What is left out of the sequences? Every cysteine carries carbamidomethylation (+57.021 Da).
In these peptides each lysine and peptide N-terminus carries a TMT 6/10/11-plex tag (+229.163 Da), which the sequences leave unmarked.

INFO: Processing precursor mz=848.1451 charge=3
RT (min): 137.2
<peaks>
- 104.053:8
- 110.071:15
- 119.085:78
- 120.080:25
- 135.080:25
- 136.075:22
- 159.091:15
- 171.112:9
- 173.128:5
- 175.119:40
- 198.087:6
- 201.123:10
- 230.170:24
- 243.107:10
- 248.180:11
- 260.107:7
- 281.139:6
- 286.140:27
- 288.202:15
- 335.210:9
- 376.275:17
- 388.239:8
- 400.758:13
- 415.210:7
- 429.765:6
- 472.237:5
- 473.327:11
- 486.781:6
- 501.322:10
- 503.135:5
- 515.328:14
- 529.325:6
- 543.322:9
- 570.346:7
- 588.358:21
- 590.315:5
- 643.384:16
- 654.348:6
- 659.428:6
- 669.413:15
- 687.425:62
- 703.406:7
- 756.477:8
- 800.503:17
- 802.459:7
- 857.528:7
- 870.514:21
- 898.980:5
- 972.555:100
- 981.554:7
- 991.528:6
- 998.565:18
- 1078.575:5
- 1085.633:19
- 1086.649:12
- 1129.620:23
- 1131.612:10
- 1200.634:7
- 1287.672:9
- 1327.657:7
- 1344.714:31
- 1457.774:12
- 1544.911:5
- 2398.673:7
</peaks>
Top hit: ASISVLGDILGSAMQNIQNLLR
Assignment confidence: near certain
Precursor error: -0.7 ppm
Explained intensity: 63%
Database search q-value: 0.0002
Protein's organism: Canis lupus
Measured neutral mass: 2541.413 Da
Order taken from the database: A1-S2, N19-L20
Ions assigned:
<peaks>
- 104.053:8 imm(M)
- 110.071:15 n/a
- 119.085:78 n/a
- 120.080:25 n/a
- 135.080:25 n/a
- 136.075:22 n/a
- 159.091:15 n/a
- 171.112:9 int. LG
- 173.128:5 int. SI-CO
- 175.119:40 y1
- 198.087:6 n/a
- 201.123:10 int. SI
- 230.170:24 tag ion
- 243.107:10 int. QN
- 248.180:11 n/a
- 260.107:7 int. MQ
- 281.139:6 n/a
- 286.140:27 int. LGD
- 288.202:15 y2
- 335.210:9 n/a
- 376.275:17 n/a
- 388.239:8 b2
- 400.758:13 n/a
- 415.210:7 n/a
- 429.765:6 n/a
- 472.237:5 n/a
- 473.327:11 a3
- 486.781:6 n/a
- 501.322:10 b3
- 503.135:5 n/a
- 515.328:14 y4
- 529.325:6 n/a
- 543.322:9 n/a
- 570.346:7 b4-H2O
- 588.358:21 b4
- 590.315:5 n/a
- 643.384:16 y5
- 654.348:6 n/a
- 659.428:6 a5
- 669.413:15 b5-H2O
- 687.425:62 b5
- 703.406:7 n/a
- 756.477:8 y6
- 800.503:17 b6
- 802.459:7 n/a
- 857.528:7 b7
- 870.514:21 y7
- 898.980:5 n/a
- 972.555:100 b8
- 981.554:7 y8-NH3
- 991.528:6 n/a
- 998.565:18 y8
- 1078.575:5 n/a
- 1085.633:19 b9
- 1086.649:12 n/a
- 1129.620:23 y9
- 1131.612:10 n/a
- 1200.634:7 y10
- 1287.672:9 y11
- 1327.657:7 y12-NH3
- 1344.714:31 y12
- 1457.774:12 y13
- 1544.911:5 n/a
- 2398.673:7 n/a
</peaks>

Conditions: Species of origin: Canis lupus. Conditions of this sample: material: serum. Digestion of the proteins employed trypsin. Tandem mass spectra were obtained on Q Exactive.